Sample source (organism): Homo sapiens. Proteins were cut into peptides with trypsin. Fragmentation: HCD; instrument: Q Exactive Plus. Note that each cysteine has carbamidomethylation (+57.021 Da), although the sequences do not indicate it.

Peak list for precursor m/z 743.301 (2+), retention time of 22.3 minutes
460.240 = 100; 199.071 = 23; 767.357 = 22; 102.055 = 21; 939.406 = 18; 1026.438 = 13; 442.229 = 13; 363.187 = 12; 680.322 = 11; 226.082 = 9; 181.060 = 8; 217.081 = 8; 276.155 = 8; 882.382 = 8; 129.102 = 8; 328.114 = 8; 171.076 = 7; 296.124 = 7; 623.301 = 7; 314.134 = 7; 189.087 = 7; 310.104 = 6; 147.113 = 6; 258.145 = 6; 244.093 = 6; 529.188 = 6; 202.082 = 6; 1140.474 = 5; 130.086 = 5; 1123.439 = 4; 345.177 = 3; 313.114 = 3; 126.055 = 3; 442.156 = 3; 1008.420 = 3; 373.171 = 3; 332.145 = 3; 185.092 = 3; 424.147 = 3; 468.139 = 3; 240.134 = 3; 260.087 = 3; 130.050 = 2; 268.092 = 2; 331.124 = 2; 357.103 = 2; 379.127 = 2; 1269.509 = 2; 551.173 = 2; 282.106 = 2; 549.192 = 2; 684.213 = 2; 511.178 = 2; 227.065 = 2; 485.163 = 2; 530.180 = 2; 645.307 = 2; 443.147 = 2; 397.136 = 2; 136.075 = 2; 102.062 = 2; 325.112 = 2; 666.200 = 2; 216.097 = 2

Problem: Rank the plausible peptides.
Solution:
1) ESENSGDSGYPSEK 99%

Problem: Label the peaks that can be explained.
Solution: 460.24 (y4) | 199.07 (b2-H2O) | 767.36 (y7) | 102.06 (a1) | 939.41 (y9) | 1026.44 (y10) | 442.23 (y4-H2O) | 363.19 (y3) | 680.32 (y6) | 226.08 (internal-EN-H2O) | 217.08 (b2) | 276.16 (y2) | 882.38 (y8) | 129.10 (y1-H2O) | 328.11 (b3-H2O) | 296.12 (internal-PSE-H2O) | 623.30 (y5) | 314.13 (internal-PSE) | 189.09 (a2) | 147.11 (y1) | 258.15 (y2-H2O) | 244.09 (internal-EN) | 529.19 (b5-H2O) | 202.08 (internal-NS) | 1140.47 (y11) | 130.09 (y1-NH3) | 345.18 (y3-H2O) | 313.11 (internal-SEN-H2O) | 442.16 (b4-H2O) | 1008.42 (y10-H2O) | 185.09 (internal-PS) | 260.09 (internal-SGD) | 331.12 (internal-SEN) | 1269.51 (y12) | 136.08 (imm. Y) | 216.10 (internal-EN-CO)

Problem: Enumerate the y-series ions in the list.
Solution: y1, y2, y3, y4, y5, y6, y7, y8, y9, y10, y11 and y12.

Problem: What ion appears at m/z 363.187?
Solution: At m/z 363.187 the ion is y3, which denotes the last 3 residues (SEK), charge 1+.